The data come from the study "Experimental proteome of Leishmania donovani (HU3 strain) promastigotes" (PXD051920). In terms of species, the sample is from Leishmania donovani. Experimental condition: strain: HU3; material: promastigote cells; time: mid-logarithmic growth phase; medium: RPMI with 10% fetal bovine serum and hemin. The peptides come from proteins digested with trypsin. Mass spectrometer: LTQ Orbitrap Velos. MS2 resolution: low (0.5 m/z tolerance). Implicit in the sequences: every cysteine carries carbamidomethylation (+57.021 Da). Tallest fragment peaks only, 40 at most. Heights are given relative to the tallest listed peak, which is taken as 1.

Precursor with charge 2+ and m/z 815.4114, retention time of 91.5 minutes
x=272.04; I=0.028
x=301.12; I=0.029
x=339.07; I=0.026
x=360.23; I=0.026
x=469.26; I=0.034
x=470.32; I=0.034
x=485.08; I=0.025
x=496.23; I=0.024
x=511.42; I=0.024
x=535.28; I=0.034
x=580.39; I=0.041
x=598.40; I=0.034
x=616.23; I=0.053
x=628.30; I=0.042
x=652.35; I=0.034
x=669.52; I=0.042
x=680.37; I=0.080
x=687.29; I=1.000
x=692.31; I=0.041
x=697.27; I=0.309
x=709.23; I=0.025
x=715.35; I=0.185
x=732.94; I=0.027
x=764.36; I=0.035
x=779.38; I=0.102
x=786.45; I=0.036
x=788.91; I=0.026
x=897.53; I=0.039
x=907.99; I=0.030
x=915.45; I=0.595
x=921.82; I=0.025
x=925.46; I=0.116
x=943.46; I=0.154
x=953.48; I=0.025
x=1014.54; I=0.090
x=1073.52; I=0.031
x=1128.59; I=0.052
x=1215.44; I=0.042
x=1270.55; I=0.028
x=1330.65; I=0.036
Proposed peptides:
1. SVLDSNVVEPTEANR [0.98]
Elemental formula: C67H112N20O27
Intensity explained: 76%
Bonds covered: 7 of 14
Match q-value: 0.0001
Precursor neutral mass: 1628.808 Da
What each peak is:
* 360.23 = y3
* 687.29 = y6
* 915.45 = y8
* 1014.54 = y9
* 1128.59 = y10
* 1215.44 = y11
* 1330.65 = y12
* 616.23 = b6
* 715.35 = b7
* 943.46 = b9
* 1270.55 = b12
* 897.53 = y8-H2O
* 598.40 = b6-H2O
* 697.27 = b7-H2O
* 925.46 = b9-H2O
* 786.45 = a8